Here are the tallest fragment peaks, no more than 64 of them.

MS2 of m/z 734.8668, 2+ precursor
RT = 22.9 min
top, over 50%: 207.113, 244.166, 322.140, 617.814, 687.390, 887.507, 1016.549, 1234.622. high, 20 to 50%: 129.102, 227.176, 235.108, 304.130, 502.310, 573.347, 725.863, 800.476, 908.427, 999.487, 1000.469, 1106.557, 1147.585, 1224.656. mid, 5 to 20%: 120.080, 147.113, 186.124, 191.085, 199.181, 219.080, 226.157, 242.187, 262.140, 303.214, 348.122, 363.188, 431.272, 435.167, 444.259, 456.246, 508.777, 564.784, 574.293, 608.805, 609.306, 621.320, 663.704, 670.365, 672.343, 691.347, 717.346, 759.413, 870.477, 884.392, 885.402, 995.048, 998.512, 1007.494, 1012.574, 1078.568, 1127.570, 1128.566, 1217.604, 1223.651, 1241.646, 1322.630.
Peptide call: SFSMESLNAAQRK - 0.99
Mods: none; Precursor error: +3.4 ppm; Organism: Akkermansia muciniphila; Order taken from the database: none
Assigned peaks:
* 120.080 = imm. F
* 129.102 = y1-H2O
* 147.113 = y1
* 191.085 = SM-CO internal
* 207.113 = a2
* 219.080 = SM internal
* 235.108 = b2
* 303.214 = y2
* 304.130 = b3-H2O
* 322.140 = b3
* 348.122 = SME internal
* 431.272 = y3
* 435.167 = b4-H2O
* 444.259 = y8^2
* 502.310 = y4
* 508.777 = y9^2
* 573.347 = y5
* 574.293 = y10^2
* 608.805 = y11-H2O^2
* 609.306 = y11-NH3^2
* 617.814 = y11^2
* 670.365 = y6-NH3
* 687.390 = y6
* 691.347 = y12^2
* 725.863 = prec-H2O^2
* 800.476 = y7
* 870.477 = y8-NH3
* 887.507 = y8
* 1016.549 = y9
* 1147.585 = y10
* 1217.604 = y11-NH3
* 1234.622 = y11
Apparently also in the isolation window: RFPGYATDVVTDK [z=2] - y2 262.140, y3 363.188, b8 908.427, b9 1007.494, b10 1106.557, b12 1322.630

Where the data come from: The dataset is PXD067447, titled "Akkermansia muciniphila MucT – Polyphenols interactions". The sample is from Akkermansia muciniphila ATCC BAA-835. Experimental condition: strain: MucT (ATCC BAA-835); material: cells; medium: basal medium; treatment: vehicle control; time: 12 h. Proteolysis was carried out with trypsin. Fragmentation by HCD; spectra measured on Orbitrap Exploris 480.